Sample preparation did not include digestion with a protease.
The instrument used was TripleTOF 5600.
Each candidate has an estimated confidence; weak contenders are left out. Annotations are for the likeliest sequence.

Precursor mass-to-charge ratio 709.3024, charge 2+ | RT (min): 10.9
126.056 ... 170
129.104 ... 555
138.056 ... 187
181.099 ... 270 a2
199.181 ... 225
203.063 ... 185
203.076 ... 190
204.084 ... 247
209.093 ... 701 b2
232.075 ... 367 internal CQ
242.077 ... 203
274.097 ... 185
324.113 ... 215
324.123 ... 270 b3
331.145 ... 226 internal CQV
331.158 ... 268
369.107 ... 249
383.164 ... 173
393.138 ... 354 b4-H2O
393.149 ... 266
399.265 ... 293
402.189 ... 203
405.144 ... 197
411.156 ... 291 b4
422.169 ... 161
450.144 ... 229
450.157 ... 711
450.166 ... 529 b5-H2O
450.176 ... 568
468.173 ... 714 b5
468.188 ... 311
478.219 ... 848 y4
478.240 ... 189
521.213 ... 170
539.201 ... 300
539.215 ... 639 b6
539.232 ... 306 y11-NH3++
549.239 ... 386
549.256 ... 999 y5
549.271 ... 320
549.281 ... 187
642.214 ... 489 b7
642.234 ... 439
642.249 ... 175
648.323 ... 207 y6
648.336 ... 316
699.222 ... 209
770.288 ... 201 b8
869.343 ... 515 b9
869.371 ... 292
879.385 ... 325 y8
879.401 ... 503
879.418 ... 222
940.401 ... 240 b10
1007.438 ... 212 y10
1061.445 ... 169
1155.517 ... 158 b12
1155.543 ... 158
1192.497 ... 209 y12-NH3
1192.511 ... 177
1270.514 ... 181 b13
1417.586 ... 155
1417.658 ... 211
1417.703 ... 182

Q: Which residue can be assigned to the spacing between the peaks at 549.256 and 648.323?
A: A gap of 99.067 fits valine (V), residue mass 99.068.

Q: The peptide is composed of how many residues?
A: 14 residues in total.

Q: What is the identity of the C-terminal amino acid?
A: Glutamate, symbol E.

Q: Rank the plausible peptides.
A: (-17.03)-QPDSGACQVAKSDE, probability 0.99